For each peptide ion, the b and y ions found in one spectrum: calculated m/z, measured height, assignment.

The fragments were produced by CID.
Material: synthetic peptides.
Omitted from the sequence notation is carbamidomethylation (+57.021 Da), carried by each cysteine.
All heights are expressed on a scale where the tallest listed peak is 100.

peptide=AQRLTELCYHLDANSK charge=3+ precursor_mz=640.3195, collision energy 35
200.103 2 b2
210.116 1 y4²⁺
234.145 7 y2
235.148 2 b4²⁺
285.672 1 b5²⁺
324.172 1 y6²⁺
348.188 5 y3
350.193 2 b6²⁺
356.204 5 b3
392.701 28 y7²⁺
406.735 4 b7²⁺
419.225 35 y4
469.288 6 b4
474.233 14 y8²⁺
486.750 5 b8²⁺
534.252 30 y5
554.248 17 y9²⁺
568.282 5 b9²⁺
570.336 6 b5
610.790 40 y10²⁺
636.811 1 b10²⁺
647.336 32 y6
675.311 1 y11²⁺
693.353 15 b11²⁺
699.378 34 b6
725.835 6 y12²⁺
750.867 100 b12²⁺
782.377 7 y13²⁺
784.395 40 y7
786.385 24 b13²⁺
812.462 24 b7
843.407 58 b14²⁺
860.428 5 y14²⁺
886.923 37 b15²⁺
924.457 1 y15²⁺
947.458 21 y8
972.493 24 b8
1107.489 10 y9
1135.556 33 b9
1220.573 1 y10
1272.615 2 b10
1349.615 1 y11
1385.699 1 b11
1500.726 1 b12

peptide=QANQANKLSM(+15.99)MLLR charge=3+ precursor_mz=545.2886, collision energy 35
175.119 16 y1
200.103 7 b2
201.147 6 y3²⁺
288.203 25 y2
314.146 11 b3
340.185 18 y5²⁺
378.193 2 b7²⁺
383.701 25 y6²⁺
401.287 32 y3
434.735 10 b8²⁺
440.243 16 y7²⁺
442.204 7 b4
478.251 36 b9²⁺
504.291 16 y8²⁺
513.242 29 b5
532.328 5 y4
561.312 49 y9²⁺
596.831 90 y10²⁺
617.289 5 b11²⁺
627.284 4 b6
660.860 20 y11²⁺
673.831 7 b12²⁺
679.363 56 y5
717.881 84 y12²⁺
730.373 7 b13²⁺
753.400 10 y13²⁺
755.379 4 b7
766.395 100 y6
868.464 2 b8
879.479 11 y7
955.496 3 b9
1007.574 1 y8
1121.617 1 y9

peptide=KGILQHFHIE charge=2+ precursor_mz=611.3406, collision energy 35
186.124 1 b2
261.145 8 y2
299.208 2 b3
339.208 1 b6²⁺
341.669 1 y5²⁺
398.203 12 y3
405.698 1 y6²⁺
412.292 5 b4
462.240 1 y7²⁺
481.272 76 b8²⁺
518.782 3 y8²⁺
537.814 100 b9²⁺
540.350 4 b5
545.272 8 y4
547.293 15 y9²⁺
677.409 11 b6
682.331 10 y5
810.389 4 y6
824.478 17 b7
923.473 6 y7
961.537 19 b8
1036.557 2 y8
1074.621 2 b9
1093.579 6 y9

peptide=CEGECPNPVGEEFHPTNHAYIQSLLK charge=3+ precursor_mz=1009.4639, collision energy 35
290.081 1 b2
294.689 1 y5²⁺
347.102 4 b3
351.231 1 y6²⁺
373.281 1 y3
460.313 1 y4
468.282 1 y8²⁺
476.145 4 b4
536.811 1 y9²⁺
588.372 1 y5
593.833 1 y10²⁺
636.175 7 b5
644.356 1 y11²⁺
692.883 12 y12²⁺
701.456 2 y6
733.228 1 b6
761.412 6 y13²⁺
821.817 3 b14²⁺
834.946 7 y14²⁺
847.271 6 b7
864.519 4 y7
870.343 1 b15²⁺
899.468 5 y15²⁺
920.867 1 b16²⁺
935.556 4 y8
944.324 2 b8
963.989 3 y16²⁺
992.500 38 y17²⁺
1042.034 2 y18²⁺
1043.392 5 b9
1046.418 2 b18²⁺
1072.615 4 y9
1081.936 5 b19²⁺
1090.560 41 y19²⁺
1100.414 2 b10
1147.582 5 y20²⁺
1163.468 1 b20²⁺
1186.658 4 y10
1196.108 100 y21²⁺
1220.010 2 b21²⁺
1229.456 2 b11
1276.124 40 y22²⁺
1284.039 1 b22²⁺
1287.706 1 y11
1327.555 1 b23²⁺
1340.645 5 y23²⁺
1358.499 2 b12
1369.156 30 y24²⁺
1384.097 2 b24²⁺
1384.758 10 y12
1440.639 4 b25²⁺
1505.567 1 b13
1521.817 1 y13
1642.626 5 b14
1739.679 1 b15
1797.928 1 y15
1954.769 1 b17
1983.992 1 y17

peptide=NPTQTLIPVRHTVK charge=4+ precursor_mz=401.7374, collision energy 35
147.113 4 y1
162.101 1 y4³⁺
174.118 1 y3²⁺
212.103 1 b2
214.134 1 y5³⁺
246.181 1 y2
247.157 1 y6³⁺
279.508 18 y7³⁺
313.151 1 b3
317.203 3 y8³⁺
320.698 2 y5²⁺
347.229 2 y3
354.898 2 y9³⁺
370.232 2 y6²⁺
388.580 31 y10³⁺
418.759 100 y7²⁺
431.266 2 y11³⁺
441.209 1 b4
453.589 5 b12³⁺
464.949 2 y12³⁺
475.301 21 y8²⁺
484.288 2 y4
486.612 3 b13³⁺
497.300 7 y13³⁺
531.843 13 y9²⁺
542.257 8 b5
582.367 3 y10²⁺
629.357 6 b11²⁺
640.389 1 y5
646.396 1 y11²⁺
655.341 19 b6
679.881 1 b12²⁺
729.415 1 b13²⁺
739.457 1 y6
745.446 1 y13²⁺
768.425 1 b7

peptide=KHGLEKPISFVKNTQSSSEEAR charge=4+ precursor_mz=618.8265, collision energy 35
175.119 1 y1
188.103 1 y3²⁺
189.108 1 b5³⁺
231.806 2 b6³⁺
246.156 19 y2
264.157 1 b7³⁺
266.161 4 b2
283.158 1 b5²⁺
296.140 1 y5²⁺
323.183 4 b3
347.206 2 b6²⁺
375.199 7 y3
383.172 1 y7²⁺
395.732 1 b7²⁺
436.267 3 b4
445.888 2 y12³⁺
447.202 2 y8²⁺
452.274 16 b8²⁺
455.606 3 b12³⁺
493.621 1 b13³⁺
495.790 4 b9²⁺
497.725 2 y9²⁺
504.241 9 y4
523.922 2 y14³⁺
527.303 14 b14³⁺
561.616 6 y15³⁺
565.309 20 b5
569.324 5 b10²⁺
569.990 6 b15³⁺
591.273 28 y5
593.967 41 y16³⁺
599.000 17 b16³⁺
668.329 9 y12²⁺
678.305 17 y6
679.680 6 y18³⁺
693.404 16 b6
717.374 5 y19³⁺
736.382 84 y20³⁺
739.928 6 b13²⁺
741.863 10 y13²⁺
765.337 34 y7
782.068 69 y21³⁺
785.379 100 y14²⁺
790.451 12 b14²⁺
790.457 12 b7
841.921 9 y15²⁺
854.481 5 b15²⁺
890.447 23 y16²⁺
893.396 6 y8
897.997 3 b16²⁺
903.541 2 b8
941.513 2 b17²⁺
954.495 1 y17²⁺
990.573 1 b9
994.444 4 y9
1019.016 2 y18²⁺
1049.550 3 b19²⁺
1104.069 1 y20²⁺
1108.487 8 y10
1137.641 1 b10
1236.582 2 y11
1236.710 2 b11
1335.650 1 y12

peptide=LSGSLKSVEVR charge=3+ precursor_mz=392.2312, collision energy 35
175.119 1 y1
201.123 12 b2
202.119 1 y3²⁺
251.653 1 y4²⁺
258.145 1 b3
274.187 5 y2
293.682 1 b6²⁺
295.169 1 y5²⁺
337.198 1 b7²⁺
345.177 1 b4
359.216 1 y6²⁺
403.230 4 y3
415.758 2 y7²⁺
451.253 1 b9²⁺
458.261 1 b5
459.274 3 y8²⁺
487.785 100 y9²⁺
500.787 1 b10²⁺
502.298 1 y4
531.301 44 y10²⁺
586.356 1 b6
589.330 2 y5
673.388 1 b7
717.425 1 y6
772.456 1 b8
830.509 1 y7
901.499 1 b9

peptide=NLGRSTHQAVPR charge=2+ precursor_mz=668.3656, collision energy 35
228.134 8 b2
272.172 44 y2
354.201 2 y6²⁺
371.240 6 y3
383.701 2 b7²⁺
441.257 25 b4
442.277 33 y4
447.731 30 b8²⁺
448.241 4 y8²⁺
483.249 52 b9²⁺
526.291 5 y9²⁺
532.783 15 b10²⁺
554.802 25 y10²⁺
570.336 34 y5
581.310 6 b11²⁺
611.344 43 y11²⁺
629.337 20 b6
707.395 26 y6
766.395 15 b7
808.442 31 y7
894.454 19 b8
895.474 77 y8
965.491 15 b9
1051.576 2 y9
1064.560 100 b10
1108.597 7 y10
1161.612 5 b11

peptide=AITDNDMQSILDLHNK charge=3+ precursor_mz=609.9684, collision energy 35
185.128 2 b2
256.153 1 y4²⁺
261.156 1 y2
286.176 2 b3
313.666 1 y5²⁺
370.208 1 y6²⁺
398.215 1 y3
401.203 1 b4
511.299 1 y4
515.246 1 b5
534.296 1 y9²⁺
599.816 2 y10²⁺
626.326 2 y5
630.273 1 b6
657.330 1 y11²⁺
714.351 4 y12²⁺
739.410 2 y6
771.865 20 y13²⁺
784.375 1 b14²⁺
822.388 100 y14²⁺
841.396 6 b15²⁺
852.494 1 y7
878.930 1 y15²⁺
889.372 1 b8
939.526 1 y8
976.404 1 b9
1067.584 1 y9
1089.488 1 b10
1202.572 1 b11
1313.652 1 y11
1430.683 1 b13